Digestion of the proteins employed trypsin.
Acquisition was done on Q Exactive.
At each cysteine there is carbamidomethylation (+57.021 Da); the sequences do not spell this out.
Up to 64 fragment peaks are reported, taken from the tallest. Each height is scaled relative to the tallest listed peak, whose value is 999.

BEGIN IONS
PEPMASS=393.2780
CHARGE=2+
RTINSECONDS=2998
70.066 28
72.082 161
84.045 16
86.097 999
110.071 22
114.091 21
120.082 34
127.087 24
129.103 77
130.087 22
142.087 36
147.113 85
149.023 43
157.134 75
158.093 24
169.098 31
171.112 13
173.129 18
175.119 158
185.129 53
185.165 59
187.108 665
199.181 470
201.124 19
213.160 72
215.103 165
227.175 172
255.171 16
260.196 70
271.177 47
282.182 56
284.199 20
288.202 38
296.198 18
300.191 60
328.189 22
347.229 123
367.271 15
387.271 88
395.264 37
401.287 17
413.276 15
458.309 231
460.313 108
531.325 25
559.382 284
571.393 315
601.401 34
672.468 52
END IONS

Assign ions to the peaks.
imm. V: 72.08
imm. L/I: 86.10
y1-H2O: 129.10
y1-NH3: 130.09
y1: 147.11
int. LS-CO: 173.13
int. LV-CO: 185.17
a2: 199.18
int. LS: 201.12
int. LV: 213.16
b2: 227.18
y2: 260.20
int. VLS-H2O: 282.18
int. VLS: 300.19
y3: 347.23
int. LVLS: 413.28
y4: 460.31
y5: 559.38
y6: 672.47

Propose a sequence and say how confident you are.
LLVLSLK
Posterior probability: 99%
Probably mixed in: DVLAVLR (2+, m/z 393.25): y1 175.12, b2 215.10, y2 288.20, b3 328.19, y3 387.27, y4 458.31, y5 571.39